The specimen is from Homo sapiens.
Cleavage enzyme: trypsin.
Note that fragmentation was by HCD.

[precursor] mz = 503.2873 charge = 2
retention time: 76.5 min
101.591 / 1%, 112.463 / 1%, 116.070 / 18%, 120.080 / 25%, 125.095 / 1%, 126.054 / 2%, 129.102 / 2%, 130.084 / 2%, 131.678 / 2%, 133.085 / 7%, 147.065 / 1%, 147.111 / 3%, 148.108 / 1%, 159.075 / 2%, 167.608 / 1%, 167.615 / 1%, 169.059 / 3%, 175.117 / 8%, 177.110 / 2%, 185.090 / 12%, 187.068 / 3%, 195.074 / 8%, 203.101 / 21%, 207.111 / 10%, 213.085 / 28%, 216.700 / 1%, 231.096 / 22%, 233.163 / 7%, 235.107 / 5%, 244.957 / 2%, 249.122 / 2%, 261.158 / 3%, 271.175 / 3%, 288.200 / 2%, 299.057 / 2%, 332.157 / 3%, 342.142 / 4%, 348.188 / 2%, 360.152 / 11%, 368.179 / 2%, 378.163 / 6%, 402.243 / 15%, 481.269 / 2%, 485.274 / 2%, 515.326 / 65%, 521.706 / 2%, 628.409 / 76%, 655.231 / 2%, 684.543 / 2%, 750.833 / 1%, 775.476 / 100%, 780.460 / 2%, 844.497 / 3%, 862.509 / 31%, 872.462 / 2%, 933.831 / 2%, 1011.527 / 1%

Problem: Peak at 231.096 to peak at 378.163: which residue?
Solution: Observed difference: 147.067. Matching residue: phenylalanine (F). Residue mass: 147.068.

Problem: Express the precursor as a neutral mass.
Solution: It comes to 1004.560 Da, via (m/z − 1.00728) × 2.

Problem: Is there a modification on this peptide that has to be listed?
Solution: Yes, report acetylation on the N-terminus.

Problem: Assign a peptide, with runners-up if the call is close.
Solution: {"[Acetyl]-TSFLLNLR": "99%"}

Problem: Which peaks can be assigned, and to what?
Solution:
- a1, 116.070
- Imm-F, 120.080
- y1, 175.117
- a2, 203.101
- int(SF-CO), 207.111
- b2-H2O, 213.085
- b2, 231.096
- int(FL-CO), 233.163
- int(SF), 235.107
- int(FL), 261.158
- y2-NH3, 271.175
- y2, 288.200
- int(SFL), 348.188
- b3-H2O, 360.152
- b3, 378.163
- y3, 402.243
- y4, 515.326
- y5, 628.409
- y6, 775.476
- y7-H2O, 844.497
- y7, 862.509

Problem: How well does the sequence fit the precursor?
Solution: Against the calculated m/z of 503.2900, the error is -5.4 ppm.

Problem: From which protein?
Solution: Unconventional myosin-Ic (MYO1C, O00159), residues 814 to 821.

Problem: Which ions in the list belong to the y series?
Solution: y1, y2, y3, y4, y5, y6 and y7.